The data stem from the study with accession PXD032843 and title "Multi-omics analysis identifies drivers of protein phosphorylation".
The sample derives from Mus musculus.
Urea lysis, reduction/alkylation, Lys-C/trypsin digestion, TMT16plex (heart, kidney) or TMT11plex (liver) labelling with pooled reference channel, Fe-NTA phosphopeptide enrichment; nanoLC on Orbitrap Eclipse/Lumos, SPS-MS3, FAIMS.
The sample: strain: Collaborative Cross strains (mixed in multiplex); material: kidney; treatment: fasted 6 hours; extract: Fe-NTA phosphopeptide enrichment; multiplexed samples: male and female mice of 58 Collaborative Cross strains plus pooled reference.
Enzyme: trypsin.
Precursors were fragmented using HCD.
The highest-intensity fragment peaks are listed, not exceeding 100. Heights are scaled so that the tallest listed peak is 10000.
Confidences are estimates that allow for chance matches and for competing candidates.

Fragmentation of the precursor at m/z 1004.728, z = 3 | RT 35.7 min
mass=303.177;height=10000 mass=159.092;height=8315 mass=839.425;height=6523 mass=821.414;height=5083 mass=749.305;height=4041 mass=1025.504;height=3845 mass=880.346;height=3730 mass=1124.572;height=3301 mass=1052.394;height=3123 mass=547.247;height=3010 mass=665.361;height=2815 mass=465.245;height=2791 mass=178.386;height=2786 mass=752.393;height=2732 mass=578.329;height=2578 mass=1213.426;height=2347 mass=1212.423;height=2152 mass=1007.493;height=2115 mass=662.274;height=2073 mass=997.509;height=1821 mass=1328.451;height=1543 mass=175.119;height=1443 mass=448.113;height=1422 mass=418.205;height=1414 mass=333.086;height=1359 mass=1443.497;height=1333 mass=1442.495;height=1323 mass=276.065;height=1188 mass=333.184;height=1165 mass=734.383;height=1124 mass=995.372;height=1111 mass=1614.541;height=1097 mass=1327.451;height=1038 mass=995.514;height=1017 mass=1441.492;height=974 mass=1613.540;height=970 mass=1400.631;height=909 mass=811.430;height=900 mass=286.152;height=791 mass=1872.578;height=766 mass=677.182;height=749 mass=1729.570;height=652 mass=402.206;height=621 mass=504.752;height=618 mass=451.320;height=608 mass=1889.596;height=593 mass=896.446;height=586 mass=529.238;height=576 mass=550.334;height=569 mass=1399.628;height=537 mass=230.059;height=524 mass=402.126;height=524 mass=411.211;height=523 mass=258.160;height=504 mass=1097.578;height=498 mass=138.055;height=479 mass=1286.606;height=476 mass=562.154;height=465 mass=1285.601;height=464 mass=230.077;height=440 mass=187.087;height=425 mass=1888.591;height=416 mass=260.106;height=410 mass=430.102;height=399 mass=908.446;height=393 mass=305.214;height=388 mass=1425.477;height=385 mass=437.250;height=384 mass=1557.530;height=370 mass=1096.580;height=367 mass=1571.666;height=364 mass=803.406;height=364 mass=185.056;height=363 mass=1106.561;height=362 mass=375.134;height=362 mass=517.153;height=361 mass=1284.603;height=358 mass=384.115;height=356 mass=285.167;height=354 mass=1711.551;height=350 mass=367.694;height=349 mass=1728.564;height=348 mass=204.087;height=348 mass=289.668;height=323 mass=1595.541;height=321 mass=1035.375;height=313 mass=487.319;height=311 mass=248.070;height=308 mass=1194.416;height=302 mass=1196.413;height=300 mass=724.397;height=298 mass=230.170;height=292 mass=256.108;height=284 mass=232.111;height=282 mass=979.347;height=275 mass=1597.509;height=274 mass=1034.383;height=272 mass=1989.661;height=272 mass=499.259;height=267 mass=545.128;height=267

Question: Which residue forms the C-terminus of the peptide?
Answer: Arginine, R.

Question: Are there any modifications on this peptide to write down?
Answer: Yep: a TMTpro tag on the N-terminus, carbamidomethylation on C1, carbamidomethylation on C8 and carbamidomethylation on C14.

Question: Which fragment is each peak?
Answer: {"175.119": "y1", "303.177": "y2", "418.205": "y3", "547.247": "y4", "662.274": "y5", "749.305": "y6", "880.346": "y7", "995.372": "y8", "1052.394": "y9", "1212.423": "y10", "1327.451": "y11", "1441.492": "y12", "1613.540": "y14", "1728.564": "y15", "1888.591": "y16", "465.245": "b1", "578.329": "b2", "665.361": "b3", "752.393": "b4", "839.425": "b5", "1025.504": "b6", "1124.572": "b7", "1284.603": "b8", "1399.628": "b9", "1571.666": "b11", "285.167": "y2-18", "286.152": "y2-17", "529.238": "y4-18", "1034.383": "y9-18", "1035.375": "y9-17", "1194.416": "y10-18", "1595.541": "y14-18", "1711.551": "y15-17", "734.383": "b4-18", "821.414": "b5-18", "1007.493": "b6-18", "1106.561": "b7-18", "437.250": "a1", "550.334": "a2", "724.397": "a4", "811.430": "a5", "997.509": "a6", "1096.580": "a7", "230.077": "internal DN", "232.111": "internal VC(+57.02)-28", "248.070": "internal C(+57.02)D-28", "260.106": "internal VC(+57.02)", "276.065": "internal C(+57.02)D", "333.086": "internal C(+57.02)DG", "375.134": "internal VC(+57.02)D", "402.126": "internal DGDN", "448.113": "internal C(+57.02)DGD", "159.092": "imm W", "305.214": "intact tag", "1097.578": "a7 isotope", "1213.426": "y10 isotope", "1285.601": "b8 isotope", "1286.606": "b8 2nd isotope", "1328.451": "y11 isotope", "1400.631": "b9 isotope", "1442.495": "y12 isotope", "1443.497": "y12 2nd isotope", "1614.541": "y14 isotope", "1729.570": "y15 isotope", "1889.596": "y16 isotope"}

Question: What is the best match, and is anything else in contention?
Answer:
1. (+304.21)-C(+57.02)ISSSWVC(+57.02)DGDNDC(+57.02)GDMSDEDQR (0.99)

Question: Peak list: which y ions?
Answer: y1, y2, y3, y4, y5, y6, y7, y8, y9, y10, y11, y12, y14, y15 and y16.